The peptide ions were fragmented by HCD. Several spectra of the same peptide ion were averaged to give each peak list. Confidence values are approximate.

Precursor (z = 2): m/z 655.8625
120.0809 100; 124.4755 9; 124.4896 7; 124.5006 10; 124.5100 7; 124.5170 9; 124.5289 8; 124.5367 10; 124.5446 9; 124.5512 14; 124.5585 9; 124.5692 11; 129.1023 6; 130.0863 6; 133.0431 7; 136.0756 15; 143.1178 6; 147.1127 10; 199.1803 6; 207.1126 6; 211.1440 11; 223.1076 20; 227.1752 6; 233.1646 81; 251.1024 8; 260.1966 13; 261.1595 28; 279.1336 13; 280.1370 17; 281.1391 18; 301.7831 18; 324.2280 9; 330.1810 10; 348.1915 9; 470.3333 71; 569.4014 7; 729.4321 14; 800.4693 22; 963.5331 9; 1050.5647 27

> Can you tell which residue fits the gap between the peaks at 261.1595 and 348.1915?
The step is 87.0320; serine (S) has residue mass 87.0320 and matches it.

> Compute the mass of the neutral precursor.
The m/z less the proton mass (1.00728), all multiplied by 2, is 1309.710 Da.

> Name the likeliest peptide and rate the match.
LFSYAC(+57.02)VPLLK, very strong

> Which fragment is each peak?
immonium F = 120.0809 | y1-H2O = 129.1023 | y1-NH3 = 130.0863 | immonium C(cam) = 133.0431 | immonium Y = 136.0756 | y1 = 147.1127 | LL-CO internal = 199.1803 | PL internal = 211.1440 | SY-CO internal = 223.1076 | LL internal = 227.1752 | a2 = 233.1646 | SY internal = 251.1024 | y2 = 260.1966 | b2 = 261.1595 | PLL internal = 324.2280 | b3-H2O = 330.1810 | b3 = 348.1915 | y4 = 470.3333 | y5 = 569.4014 | y6 = 729.4321 | y7 = 800.4693 | y8 = 963.5331 | y9 = 1050.5647

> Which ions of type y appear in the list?
y1, y2, y4, y5, y6, y7, y8 and y9.

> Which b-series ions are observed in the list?
b2 and b3.

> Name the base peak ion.
m/z 120.0809 represents immonium F, namely the immonium ion of phenylalanine.